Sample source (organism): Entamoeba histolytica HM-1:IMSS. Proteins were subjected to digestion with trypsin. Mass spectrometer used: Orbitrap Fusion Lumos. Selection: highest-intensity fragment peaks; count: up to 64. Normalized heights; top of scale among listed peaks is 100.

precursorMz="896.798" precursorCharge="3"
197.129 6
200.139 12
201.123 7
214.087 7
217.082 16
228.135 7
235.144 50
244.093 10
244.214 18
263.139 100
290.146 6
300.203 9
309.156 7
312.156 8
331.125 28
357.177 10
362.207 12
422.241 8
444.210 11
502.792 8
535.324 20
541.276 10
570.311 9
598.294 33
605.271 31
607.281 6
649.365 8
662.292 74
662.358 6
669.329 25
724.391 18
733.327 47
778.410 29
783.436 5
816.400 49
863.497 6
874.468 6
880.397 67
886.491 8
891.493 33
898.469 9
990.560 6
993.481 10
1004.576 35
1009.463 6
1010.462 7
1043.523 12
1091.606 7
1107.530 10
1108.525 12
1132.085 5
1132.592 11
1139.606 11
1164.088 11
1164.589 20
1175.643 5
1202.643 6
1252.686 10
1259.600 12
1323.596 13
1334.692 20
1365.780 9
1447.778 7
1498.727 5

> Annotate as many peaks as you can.
290.146: y2 +DR; 605.271: y5 +PAM[+15.9949]; 662.292: y6 +G; 733.327: y7 +A; 880.397: y8 +F; 993.481: y9 +I; 1107.530: y10 +N; 1323.596: y12 +SE; 1164.088: y21++; 263.139: b2 +VY; 362.207: b3 +V; 783.436: b7; 1139.606: b10 +INE; 1252.686: b11 +L; 1365.780: b12 +I; 541.276: y5-CH4SO; 598.294: y6-CH4SO; 669.329: y7-CH4SO; 816.400: y8-CH4SO; 1043.523: y10-CH4SO; 1259.600: y12-CH4SO; 1132.085: y21-CH4SO++; 235.144: a2; 197.129: int. VP; 200.139: int. NL-CO; 201.123: int. IS; 217.082: int. SE; 228.135: int. NL; 244.093: int. NE; 309.156: int. PPN; 331.125: int. SEN; 357.177: int. INE; 422.241: int. PPNL; 444.210: int. ISEN; 535.324: int. PPNLI; 649.365: int. PPNLIN; 1108.525: y10 isotope; 1132.592: y21-CH4SO++ isotope; 1164.589: y21++ isotope

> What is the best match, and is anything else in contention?
VYVPPNLINELISENIFAGPAM[+15.9949]DR - near certain, 99%

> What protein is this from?
Metallo-beta-lactamase superfamily protein (EHI_107070, C4M148), residues 164 to 187.

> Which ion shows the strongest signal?
That's b2 at m/z 263.139, in other words the first 2 residues (VY), charge 1+.